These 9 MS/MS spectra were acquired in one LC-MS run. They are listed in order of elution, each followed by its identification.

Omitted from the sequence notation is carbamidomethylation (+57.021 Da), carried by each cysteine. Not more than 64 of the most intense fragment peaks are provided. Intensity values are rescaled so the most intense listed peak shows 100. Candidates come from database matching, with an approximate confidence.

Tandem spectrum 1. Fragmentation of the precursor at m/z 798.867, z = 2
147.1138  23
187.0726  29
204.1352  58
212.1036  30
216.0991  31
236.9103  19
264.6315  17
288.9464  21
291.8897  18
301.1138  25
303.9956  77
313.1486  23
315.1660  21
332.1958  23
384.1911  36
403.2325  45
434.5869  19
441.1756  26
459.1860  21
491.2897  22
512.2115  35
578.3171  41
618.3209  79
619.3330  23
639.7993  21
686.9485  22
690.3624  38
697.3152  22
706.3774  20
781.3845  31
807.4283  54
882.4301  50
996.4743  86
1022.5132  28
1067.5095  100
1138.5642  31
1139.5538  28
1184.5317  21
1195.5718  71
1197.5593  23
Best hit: DANTGAANTYSQAQGK (confidence 99%)
Calculated mass: 1595.7176 Da | Bonds covered: 13 of 15 | Taxon: Danio rerio | Precursor neutral mass: 1595.719 Da | Stretches of unproven order: D1-A2, S11-Q12
Assigned peaks:
147.1138  23 <y1>
187.0726  29 <b2>
204.1352  58 <y2>
212.1036  30 <unknown>
216.0991  31 <int. NT>
236.9103  19 <unknown>
264.6315  17 <unknown>
288.9464  21 <unknown>
291.8897  18 <unknown>
301.1138  25 <b3>
303.9956  77 <unknown>
313.1486  23 <unknown>
315.1660  21 <y3-NH3>
332.1958  23 <y3>
384.1911  36 <unknown>
403.2325  45 <y4>
434.5869  19 <unknown>
441.1756  26 <b5-H2O>
459.1860  21 <b5>
491.2897  22 <unknown>
512.2115  35 <b6-H2O>
578.3171  41 <unknown>
618.3209  79 <y6>
619.3330  23 <unknown>
639.7993  21 <y13-H2O++>
686.9485  22 <unknown>
690.3624  38 <unknown>
697.3152  22 <y14-NH3++>
706.3774  20 <unknown>
781.3845  31 <y7>
807.4283  54 <unknown>
882.4301  50 <y8>
996.4743  86 <y9>
1022.5132  28 <unknown>
1067.5095  100 <y10>
1138.5642  31 <y11>
1139.5538  28 <unknown>
1184.5317  21 <unknown>
1195.5718  71 <y12>
1197.5593  23 <unknown>

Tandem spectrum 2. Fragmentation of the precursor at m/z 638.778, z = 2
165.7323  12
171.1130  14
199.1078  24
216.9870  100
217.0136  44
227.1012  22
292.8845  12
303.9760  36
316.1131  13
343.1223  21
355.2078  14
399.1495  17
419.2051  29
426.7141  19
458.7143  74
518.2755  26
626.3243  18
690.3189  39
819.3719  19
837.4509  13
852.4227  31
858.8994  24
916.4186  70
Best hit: ESGSPEGDVPM[Oxidation]R (confidence 90%)
Calculated mass: 1275.5401 Da | Bonds covered: 5 of 11 | Taxon: Danio rerio | Precursor neutral mass: 1275.541 Da | Stretches of unproven order: E1-S4, G7-D8, P10-R12
Assigned peaks:
165.7323  12 <unknown>
171.1130  14 <unknown>
199.1078  24 <int. PE-CO>
216.9870  100 <unknown>
217.0136  44 <unknown>
227.1012  22 <int. PE>
292.8845  12 <unknown>
303.9760  36 <unknown>
316.1131  13 <unknown>
343.1223  21 <b4-H2O>
355.2078  14 <y3-CH4SO>
399.1495  17 <int. PEGD>
419.2051  29 <y3>
426.7141  19 <y8-CH4SO++>
458.7143  74 <y8++>
518.2755  26 <y4>
626.3243  18 <y6-CH4SO>
690.3189  39 <y6>
819.3719  19 <y7>
837.4509  13 <unknown>
852.4227  31 <y8-CH4SO>
858.8994  24 <unknown>
916.4186  70 <y8>

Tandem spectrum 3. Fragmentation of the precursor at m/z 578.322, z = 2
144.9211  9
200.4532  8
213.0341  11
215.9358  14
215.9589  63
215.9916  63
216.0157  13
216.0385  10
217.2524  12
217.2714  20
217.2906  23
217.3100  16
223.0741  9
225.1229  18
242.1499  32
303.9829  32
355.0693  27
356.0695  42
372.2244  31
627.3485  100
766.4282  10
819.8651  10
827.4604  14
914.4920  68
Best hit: LQSSIPASPQK (confidence 90%)
Calculated mass: 1154.6295 Da | Bonds covered: 4 of 10 | Taxon: Danio rerio | Precursor neutral mass: 1154.629 Da | Stretches of unproven order: L1-Q2, S4-I5, P6-S8, P9-K11
Assigned peaks:
144.9211  9 <unknown>
200.4532  8 <unknown>
213.0341  11 <unknown>
215.9358  14 <unknown>
215.9589  63 <unknown>
215.9916  63 <unknown>
216.0157  13 <unknown>
216.0385  10 <unknown>
217.2524  12 <unknown>
217.2714  20 <unknown>
217.2906  23 <unknown>
217.3100  16 <unknown>
223.0741  9 <unknown>
225.1229  18 <b2-NH3>
242.1499  32 <b2>
303.9829  32 <unknown>
355.0693  27 <unknown>
356.0695  42 <unknown>
372.2244  31 <y3>
627.3485  100 <y6>
766.4282  10 <unknown>
819.8651  10 <unknown>
827.4604  14 <y8>
914.4920  68 <y9>

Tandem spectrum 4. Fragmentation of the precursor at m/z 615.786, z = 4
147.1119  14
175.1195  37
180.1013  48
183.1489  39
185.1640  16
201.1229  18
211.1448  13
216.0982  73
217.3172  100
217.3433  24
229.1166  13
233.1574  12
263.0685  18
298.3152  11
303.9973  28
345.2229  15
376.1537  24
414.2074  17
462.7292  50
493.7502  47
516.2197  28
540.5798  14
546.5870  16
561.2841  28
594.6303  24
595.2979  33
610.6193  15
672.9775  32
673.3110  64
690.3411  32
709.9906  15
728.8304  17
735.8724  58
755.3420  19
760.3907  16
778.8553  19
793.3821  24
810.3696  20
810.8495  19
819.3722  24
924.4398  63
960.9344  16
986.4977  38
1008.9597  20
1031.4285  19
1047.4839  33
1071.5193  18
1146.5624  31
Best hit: SQVEPGDYKPEEDPEIFHSEK (confidence 90%)
Calculated mass: 2459.1129 Da | Bonds covered: 6 of 20 | Taxon: Danio rerio | Precursor neutral mass: 2459.115 Da | Stretches of unproven order: S1-Q2, V3-E4, P5-K9, P10-D13, P14-E15, I16-E20
Assigned peaks:
147.1119  14 <y1>
175.1195  37 <unknown>
180.1013  48 <unknown>
183.1489  39 <unknown>
185.1640  16 <unknown>
201.1229  18 <unknown>
211.1448  13 <unknown>
216.0982  73 <b2>
217.3172  100 <unknown>
217.3433  24 <unknown>
229.1166  13 <unknown>
233.1574  12 <unknown>
263.0685  18 <unknown>
298.3152  11 <unknown>
303.9973  28 <unknown>
345.2229  15 <unknown>
376.1537  24 <unknown>
414.2074  17 <unknown>
462.7292  50 <unknown>
493.7502  47 <y8++>
516.2197  28 <unknown>
540.5798  14 <unknown>
546.5870  16 <unknown>
561.2841  28 <unknown>
594.6303  24 <unknown>
595.2979  33 <unknown>
610.6193  15 <unknown>
672.9775  32 <y17+++>
673.3110  64 <y17+++ isotope>
690.3411  32 <unknown>
709.9906  15 <unknown>
728.8304  17 <y12++>
735.8724  58 <unknown>
755.3420  19 <unknown>
760.3907  16 <y6>
778.8553  19 <unknown>
793.3821  24 <unknown>
810.3696  20 <unknown>
810.8495  19 <unknown>
819.3722  24 <unknown>
924.4398  63 <unknown>
960.9344  16 <unknown>
986.4977  38 <y8>
1008.9597  20 <y17++>
1031.4285  19 <unknown>
1047.4839  33 <unknown>
1071.5193  18 <unknown>
1146.5624  31 <unknown>

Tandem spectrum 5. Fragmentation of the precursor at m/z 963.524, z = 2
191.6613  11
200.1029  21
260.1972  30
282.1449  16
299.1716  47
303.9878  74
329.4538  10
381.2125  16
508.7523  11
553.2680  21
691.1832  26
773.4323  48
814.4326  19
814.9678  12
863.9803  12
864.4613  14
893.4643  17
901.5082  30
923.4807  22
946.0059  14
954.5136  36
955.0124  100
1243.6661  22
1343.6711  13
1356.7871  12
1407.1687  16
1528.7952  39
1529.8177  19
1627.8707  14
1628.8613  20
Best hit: QAVVGDINIDKPGMIDLK (confidence 90%)
Calculated mass: 1925.0292 Da | Bonds covered: 7 of 17 | Taxon: Danio rerio | Precursor neutral mass: 1925.033 Da | Stretches of unproven order: Q1-A2, G5-I7, N8-D10, P12-D16, L17-K18
Assigned peaks:
191.6613  11 <unknown>
200.1029  21 <b2>
260.1972  30 <y2>
282.1449  16 <b3-NH3>
299.1716  47 <b3>
303.9878  74 <unknown>
329.4538  10 <unknown>
381.2125  16 <b4-NH3>
508.7523  11 <unknown>
553.2680  21 <b6-NH3>
691.1832  26 <unknown>
773.4323  48 <y7>
814.4326  19 <y15++>
814.9678  12 <unknown>
863.9803  12 <y16++>
864.4613  14 <unknown>
893.4643  17 <b9-NH3>
901.5082  30 <y8>
923.4807  22 <unknown>
946.0059  14 <unknown>
954.5136  36 <parent-H2O++>
955.0124  100 <parent-NH3++>
1243.6661  22 <y11>
1343.6711  13 <unknown>
1356.7871  12 <unknown>
1407.1687  16 <unknown>
1528.7952  39 <y14>
1529.8177  19 <unknown>
1627.8707  14 <y15>
1628.8613  20 <y15 isotope>

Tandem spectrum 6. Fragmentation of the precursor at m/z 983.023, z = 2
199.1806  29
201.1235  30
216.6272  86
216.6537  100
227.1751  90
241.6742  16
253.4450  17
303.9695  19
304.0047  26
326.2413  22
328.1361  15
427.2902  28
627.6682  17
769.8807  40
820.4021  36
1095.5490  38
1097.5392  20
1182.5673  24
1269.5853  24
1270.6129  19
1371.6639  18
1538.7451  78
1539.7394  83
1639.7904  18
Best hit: IIVTPATSSPDFAGVSFQK (confidence 90%)
Calculated mass: 1964.0255 Da | Bonds covered: 5 of 18 | Taxon: Danio rerio | Precursor neutral mass: 1964.031 Da | Stretches of unproven order: P5-S8, P10-K19
Assigned peaks:
199.1806  29 <a2>
201.1235  30 <int. VT>
216.6272  86 <unknown>
216.6537  100 <unknown>
227.1751  90 <b2>
241.6742  16 <unknown>
253.4450  17 <unknown>
303.9695  19 <unknown>
304.0047  26 <unknown>
326.2413  22 <b3>
328.1361  15 <unknown>
427.2902  28 <b4>
627.6682  17 <unknown>
769.8807  40 <y15++>
820.4021  36 <y16++>
1095.5490  38 <y10>
1097.5392  20 <unknown>
1182.5673  24 <y11>
1269.5853  24 <unknown>
1270.6129  19 <unknown>
1371.6639  18 <unknown>
1538.7451  78 <y15>
1539.7394  83 <y15 isotope>
1639.7904  18 <y16>

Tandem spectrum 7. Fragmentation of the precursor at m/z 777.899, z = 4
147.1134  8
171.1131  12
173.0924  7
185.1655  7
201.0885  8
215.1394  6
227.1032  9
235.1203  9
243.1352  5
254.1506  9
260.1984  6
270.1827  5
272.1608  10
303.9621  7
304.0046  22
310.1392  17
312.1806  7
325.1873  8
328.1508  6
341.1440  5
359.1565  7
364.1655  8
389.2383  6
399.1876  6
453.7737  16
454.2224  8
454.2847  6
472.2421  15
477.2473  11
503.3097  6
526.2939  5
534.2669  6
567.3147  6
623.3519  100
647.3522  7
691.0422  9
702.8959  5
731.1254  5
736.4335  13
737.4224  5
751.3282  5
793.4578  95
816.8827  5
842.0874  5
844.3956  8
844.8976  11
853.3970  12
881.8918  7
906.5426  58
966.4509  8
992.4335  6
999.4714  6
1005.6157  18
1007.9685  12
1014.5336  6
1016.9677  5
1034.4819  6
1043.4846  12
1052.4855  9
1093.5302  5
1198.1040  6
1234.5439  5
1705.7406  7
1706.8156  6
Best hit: LGTAEIEDALDEHPDVPETAVIGIPHEIK (confidence 99%)
Calculated mass: 3107.5663 Da | Bonds covered: 17 of 28 | Taxon: Danio rerio | Precursor neutral mass: 3107.567 Da | Stretches of unproven order: L1-G2, A4-E5, D8-V16, P17-E18
Assigned peaks:
147.1134  8 <y1>
171.1131  12 <b2>
173.0924  7 <int. TA>
185.1655  7 <unknown>
201.0885  8 <int. AE>
215.1394  6 <int. EI-CO>
227.1032  9 <int. PE>
235.1203  9 <int. HP>
243.1352  5 <int. EI>
254.1506  9 <b3-H2O>
260.1984  6 <y2>
270.1827  5 <int. VIG>
272.1608  10 <b3>
303.9621  7 <unknown>
304.0046  22 <unknown>
310.1392  17 <int. PET-H2O>
312.1806  7 <y5++>
325.1873  8 <b4-H2O>
328.1508  6 <int. PET>
341.1440  5 <unknown>
359.1565  7 <int. GTAE>
364.1655  8 <unknown>
389.2383  6 <y3>
399.1876  6 <int. PETA>
453.7737  16 <y8++>
454.2224  8 <b5-H2O>
454.2847  6 <unknown>
472.2421  15 <b5>
477.2473  11 <int. IPHE>
503.3097  6 <y9++>
526.2939  5 <y4>
534.2669  6 <unknown>
567.3147  6 <b6-H2O>
623.3519  100 <y5>
647.3522  7 <unknown>
691.0422  9 <unknown>
702.8959  5 <unknown>
731.1254  5 <unknown>
736.4335  13 <y6>
737.4224  5 <unknown>
751.3282  5 <unknown>
793.4578  95 <y7>
816.8827  5 <unknown>
842.0874  5 <y23+++>
844.3956  8 <b16-H2O++>
844.8976  11 <b16-H2O++ isotope>
853.3970  12 <b16++>
881.8918  7 <unknown>
906.5426  58 <y8>
966.4509  8 <b18++>
992.4335  6 <unknown>
999.4714  6 <unknown>
1005.6157  18 <y9>
1007.9685  12 <b19-H2O++>
1014.5336  6 <unknown>
1016.9677  5 <b19++>
1034.4819  6 <unknown>
1043.4846  12 <b20-H2O++>
1052.4855  9 <b20++>
1093.5302  5 <unknown>
1198.1040  6 <y22++>
1234.5439  5 <unknown>
1705.7406  7 <unknown>
1706.8156  6 <unknown>

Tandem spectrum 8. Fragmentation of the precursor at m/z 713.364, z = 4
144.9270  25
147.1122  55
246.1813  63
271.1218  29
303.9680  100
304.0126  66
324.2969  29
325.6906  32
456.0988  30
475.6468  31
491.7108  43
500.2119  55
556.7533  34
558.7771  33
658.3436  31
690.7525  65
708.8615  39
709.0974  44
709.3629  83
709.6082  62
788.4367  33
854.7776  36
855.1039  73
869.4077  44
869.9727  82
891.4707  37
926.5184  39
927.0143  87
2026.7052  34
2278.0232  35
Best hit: CKDDELTHLYTLILRPDQTYEVK (confidence 90%)
Calculated mass: 2849.4269 Da | Bonds covered: 6 of 22 | Taxon: Danio rerio | Precursor neutral mass: 2849.427 Da | Stretches of unproven order: C1-K2, D3-H8, T11-E21
Assigned peaks:
144.9270  25 <unknown>
147.1122  55 <y1>
246.1813  63 <y2>
271.1218  29 <b2-H2O>
303.9680  100 <unknown>
304.0126  66 <unknown>
324.2969  29 <unknown>
325.6906  32 <unknown>
456.0988  30 <unknown>
475.6468  31 <unknown>
491.7108  43 <unknown>
500.2119  55 <b8++>
556.7533  34 <b9++>
558.7771  33 <unknown>
658.3436  31 <unknown>
690.7525  65 <unknown>
708.8615  39 <parent-H2O++++>
709.0974  44 <parent-NH3++++>
709.3629  83 <unknown>
709.6082  62 <unknown>
788.4367  33 <y13++>
854.7776  36 <y21+++>
855.1039  73 <unknown>
869.4077  44 <unknown>
869.9727  82 <y14++>
891.4707  37 <unknown>
926.5184  39 <y15++>
927.0143  87 <unknown>
2026.7052  34 <unknown>
2278.0232  35 <unknown>

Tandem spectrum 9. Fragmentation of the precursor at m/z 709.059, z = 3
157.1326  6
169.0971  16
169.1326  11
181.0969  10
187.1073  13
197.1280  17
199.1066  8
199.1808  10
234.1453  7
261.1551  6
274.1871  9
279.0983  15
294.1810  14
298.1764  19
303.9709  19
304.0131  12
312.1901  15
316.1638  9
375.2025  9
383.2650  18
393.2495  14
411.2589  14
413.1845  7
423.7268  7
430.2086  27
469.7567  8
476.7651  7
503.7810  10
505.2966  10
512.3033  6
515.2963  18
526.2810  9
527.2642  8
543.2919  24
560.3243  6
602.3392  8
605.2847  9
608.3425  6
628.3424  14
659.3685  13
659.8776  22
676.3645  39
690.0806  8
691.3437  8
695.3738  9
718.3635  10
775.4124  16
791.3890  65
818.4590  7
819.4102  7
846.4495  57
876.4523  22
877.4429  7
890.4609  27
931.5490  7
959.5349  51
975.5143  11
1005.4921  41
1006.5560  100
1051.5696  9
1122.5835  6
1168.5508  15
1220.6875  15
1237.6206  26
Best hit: LPGRENLTAVVVGTITDDVR (confidence 90%)
Calculated mass: 2124.1539 Da | Bonds covered: 9 of 19 | Taxon: Danio rerio | Precursor neutral mass: 2124.155 Da | Stretches of unproven order: P2-A9, T16-D18, V19-R20
Assigned peaks:
157.1326  6 <unknown>
169.0971  16 <unknown>
169.1326  11 <unknown>
181.0969  10 <unknown>
187.1073  13 <unknown>
197.1280  17 <unknown>
199.1066  8 <unknown>
199.1808  10 <unknown>
234.1453  7 <unknown>
261.1551  6 <unknown>
274.1871  9 <y2>
279.0983  15 <unknown>
294.1810  14 <unknown>
298.1764  19 <unknown>
303.9709  19 <unknown>
304.0131  12 <unknown>
312.1901  15 <unknown>
316.1638  9 <unknown>
375.2025  9 <unknown>
383.2650  18 <unknown>
393.2495  14 <unknown>
411.2589  14 <unknown>
413.1845  7 <unknown>
423.7268  7 <unknown>
430.2086  27 <y8-NH3++>
469.7567  8 <unknown>
476.7651  7 <b9++>
503.7810  10 <unknown>
505.2966  10 <unknown>
512.3033  6 <unknown>
515.2963  18 <unknown>
526.2810  9 <unknown>
527.2642  8 <unknown>
543.2919  24 <unknown>
560.3243  6 <unknown>
602.3392  8 <unknown>
605.2847  9 <y5>
608.3425  6 <unknown>
628.3424  14 <unknown>
659.3685  13 <unknown>
659.8776  22 <unknown>
676.3645  39 <unknown>
690.0806  8 <unknown>
691.3437  8 <unknown>
695.3738  9 <unknown>
718.3635  10 <y6>
775.4124  16 <unknown>
791.3890  65 <unknown>
818.4590  7 <unknown>
819.4102  7 <y7>
846.4495  57 <unknown>
876.4523  22 <y8>
877.4429  7 <unknown>
890.4609  27 <unknown>
931.5490  7 <unknown>
959.5349  51 <unknown>
975.5143  11 <y9>
1005.4921  41 <unknown>
1006.5560  100 <y19++>
1051.5696  9 <b10>
1122.5835  6 <unknown>
1168.5508  15 <unknown>
1220.6875  15 <unknown>
1237.6206  26 <unknown>
Probably co-isolated: KLEWAFALYDVDGNGTISK (3+, m/z 709.70): 234.1453: y2, 505.2966: y5, 628.3424: b5, 676.3645: y7, 775.4124: b6, 791.3890: y8, 846.4495: b7, 890.4609: y9, 959.5349: b8, 1168.5508: y11, 1237.6206: b10

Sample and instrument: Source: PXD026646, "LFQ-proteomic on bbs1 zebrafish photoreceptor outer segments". Sample from Danio rerio. The peptides result from digestion with trypsin. Run on Q Exactive HF, fragmented with HCD.